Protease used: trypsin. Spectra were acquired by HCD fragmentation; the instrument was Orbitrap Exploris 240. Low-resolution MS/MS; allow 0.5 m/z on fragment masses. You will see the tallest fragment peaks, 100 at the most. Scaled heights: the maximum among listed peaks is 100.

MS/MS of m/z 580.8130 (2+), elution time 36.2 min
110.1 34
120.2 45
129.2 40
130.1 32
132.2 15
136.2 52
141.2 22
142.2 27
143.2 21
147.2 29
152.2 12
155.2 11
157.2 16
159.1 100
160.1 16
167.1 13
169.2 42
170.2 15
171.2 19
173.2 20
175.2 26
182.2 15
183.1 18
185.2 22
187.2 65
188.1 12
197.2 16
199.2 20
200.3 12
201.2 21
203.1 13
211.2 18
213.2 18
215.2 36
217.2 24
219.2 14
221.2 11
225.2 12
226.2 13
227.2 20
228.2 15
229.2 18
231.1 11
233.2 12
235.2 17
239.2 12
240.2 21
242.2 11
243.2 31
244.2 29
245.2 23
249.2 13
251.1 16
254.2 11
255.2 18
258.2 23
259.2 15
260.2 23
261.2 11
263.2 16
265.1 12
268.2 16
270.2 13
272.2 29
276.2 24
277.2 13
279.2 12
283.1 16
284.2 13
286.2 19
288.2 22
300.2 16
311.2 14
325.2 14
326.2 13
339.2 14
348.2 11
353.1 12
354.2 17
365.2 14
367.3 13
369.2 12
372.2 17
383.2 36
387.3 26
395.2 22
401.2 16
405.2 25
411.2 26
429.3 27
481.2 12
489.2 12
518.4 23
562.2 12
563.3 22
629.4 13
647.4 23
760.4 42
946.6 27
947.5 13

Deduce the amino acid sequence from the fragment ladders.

From precursor m/z 580.8130 and charge 2+, the neutral mass comes to 1159.611 Da.

y series, read from the C-terminus, beginning at water plus a proton (19.018):
y1 147.2: +128.2 = K/Q
y2 276.2: +129.0 = E
y3 405.2: +129.0 = E
y4 518.4: +113.2 = L/I
y5 647.4: +129.0 = E
y6 760.4: +113.0 = L/I
y7 946.6: +186.2 = W
Subtract the last y ion from the whole peptide (MH+): 214.0 = maybe D + V, or L/I + T; order not shown

The b ladder begins at 1.007 (a proton) and is read from the N-terminus:
b2 215.2: +214.2 = maybe D + V, or L/I + T; order not shown
b3 401.2: +186.0 = W

Together the steps give <gap 214.2>WLELEE(K/Q), with each open stretch written as its mass. Any L could be I.

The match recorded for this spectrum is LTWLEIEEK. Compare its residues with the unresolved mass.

214.2 Da is LT, whose residues add up to 214.132.
The whole peptide comes to 1159.612 Da, against 1159.611 measured.

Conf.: 0.99
Marked peaks:
- y1-H2O, 129.2
- y1, 147.2
- Imm-W, 159.1
- a2, 187.2
- b2-H2O, 197.2
- b2, 215.2
- y2-H2O, 258.2
- y2, 276.2
- b3-H2O, 383.2
- y3-H2O, 387.3
- b3, 401.2
- y3, 405.2
- y4, 518.4
- y5-H2O, 629.4
- y5, 647.4
- y6, 760.4
- y7, 946.6
- y7 M+1, 947.5